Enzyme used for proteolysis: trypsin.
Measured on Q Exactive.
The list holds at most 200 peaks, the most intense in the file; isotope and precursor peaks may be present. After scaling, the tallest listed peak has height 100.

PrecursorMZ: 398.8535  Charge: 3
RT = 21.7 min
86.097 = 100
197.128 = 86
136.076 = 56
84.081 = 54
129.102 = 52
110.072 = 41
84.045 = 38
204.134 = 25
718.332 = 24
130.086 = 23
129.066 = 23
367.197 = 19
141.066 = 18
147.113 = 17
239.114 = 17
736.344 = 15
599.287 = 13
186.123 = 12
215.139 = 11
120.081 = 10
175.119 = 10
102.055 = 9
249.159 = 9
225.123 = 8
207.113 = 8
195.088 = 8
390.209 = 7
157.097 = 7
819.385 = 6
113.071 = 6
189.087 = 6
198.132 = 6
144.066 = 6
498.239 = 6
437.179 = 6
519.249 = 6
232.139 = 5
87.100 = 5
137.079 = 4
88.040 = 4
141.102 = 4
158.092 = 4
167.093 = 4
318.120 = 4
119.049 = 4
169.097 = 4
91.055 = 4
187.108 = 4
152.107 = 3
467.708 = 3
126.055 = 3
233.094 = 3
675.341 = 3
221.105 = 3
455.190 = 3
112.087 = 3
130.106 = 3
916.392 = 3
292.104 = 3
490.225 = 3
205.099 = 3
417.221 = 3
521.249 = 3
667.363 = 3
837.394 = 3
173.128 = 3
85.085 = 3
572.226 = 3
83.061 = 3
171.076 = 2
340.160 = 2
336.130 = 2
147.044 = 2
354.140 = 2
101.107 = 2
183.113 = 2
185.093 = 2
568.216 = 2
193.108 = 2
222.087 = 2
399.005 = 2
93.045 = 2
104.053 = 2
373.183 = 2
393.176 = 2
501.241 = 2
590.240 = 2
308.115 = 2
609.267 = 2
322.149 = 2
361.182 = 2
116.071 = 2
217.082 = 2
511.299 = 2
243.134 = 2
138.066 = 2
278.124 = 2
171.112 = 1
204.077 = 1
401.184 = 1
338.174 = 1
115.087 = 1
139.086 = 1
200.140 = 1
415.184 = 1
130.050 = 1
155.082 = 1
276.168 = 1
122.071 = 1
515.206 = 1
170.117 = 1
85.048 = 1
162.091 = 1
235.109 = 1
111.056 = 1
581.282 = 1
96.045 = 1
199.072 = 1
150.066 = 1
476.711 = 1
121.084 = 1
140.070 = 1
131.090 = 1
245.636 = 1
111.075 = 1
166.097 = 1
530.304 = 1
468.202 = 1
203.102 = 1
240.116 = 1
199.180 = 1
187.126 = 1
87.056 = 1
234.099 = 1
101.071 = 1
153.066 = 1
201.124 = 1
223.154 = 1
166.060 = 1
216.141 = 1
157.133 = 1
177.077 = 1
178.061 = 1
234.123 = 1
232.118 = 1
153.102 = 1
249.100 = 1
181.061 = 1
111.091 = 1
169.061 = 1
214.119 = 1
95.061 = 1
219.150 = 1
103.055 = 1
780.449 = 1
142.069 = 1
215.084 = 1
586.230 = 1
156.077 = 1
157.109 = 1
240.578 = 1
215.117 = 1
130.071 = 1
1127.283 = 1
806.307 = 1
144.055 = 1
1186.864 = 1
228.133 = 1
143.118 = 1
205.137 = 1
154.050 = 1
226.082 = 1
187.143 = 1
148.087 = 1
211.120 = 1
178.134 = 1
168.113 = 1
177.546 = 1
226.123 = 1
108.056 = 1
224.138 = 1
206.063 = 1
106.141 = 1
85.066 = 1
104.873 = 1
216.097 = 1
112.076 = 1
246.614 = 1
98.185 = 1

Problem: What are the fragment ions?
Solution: 147.11 -> y1; 204.13 -> y2; 367.20 -> y3; 498.24 -> y4; 599.29 -> y5; 736.34 -> y6; 837.39 -> y7; 476.71 -> y8++; 243.13 -> b2; 129.10 -> y1-H2O; 130.09 -> y1-NH3; 186.12 -> y2-H2O; 187.11 -> y2-NH3; 718.33 -> y6-H2O; 819.39 -> y7-H2O; 467.71 -> y8-H2O++; 468.20 -> y8-NH3++; 225.12 -> b2-H2O; 340.16 -> b6-H2O++; 102.06 -> a1; 215.14 -> a2; 393.18 -> parent-NH3+++; 189.09 -> int DT-CO; 199.07 -> int DT-H2O; 205.10 -> int TM-CO; 211.12 -> int TH-CO; 215.08 -> int TM-H2O; 217.08 -> int DT; 221.11 -> int TH-H2O; 233.09 -> int TM; 239.11 -> int TH; 336.13 -> int DTH-H2O; 354.14 -> int DTH; 455.19 -> int DTHT; 84.05 -> imm. E-H2O; 84.08 -> imm. K-NH3; 86.10 -> imm. L/I; 88.04 -> imm. D; 101.11 -> imm. K; 104.05 -> imm. M; 110.07 -> imm. H; 136.08 -> imm. Y; 85.05 -> imm. E-H2O isotope; 85.09 -> imm. K-NH3 isotope; 87.10 -> imm. L/I isotope; 111.08 -> imm. H isotope; 131.09 -> y1-NH3 isotope; 137.08 -> imm. Y isotope; 187.13 -> y2-H2O isotope; 205.14 -> y2 isotope; 216.14 -> a2 isotope; 234.10 -> int TM isotope; 240.12 -> int TH isotope

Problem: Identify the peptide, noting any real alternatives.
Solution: ELDTHTMYGK - firm
Apparently also in the isolation window: YAPSPTGHLHIGNAR (4+, m/z 398.46): 175.12 -> y1; 235.11 -> b2; 417.22 -> y4; 530.30 -> y5; 667.36 -> y6; 780.45 -> y7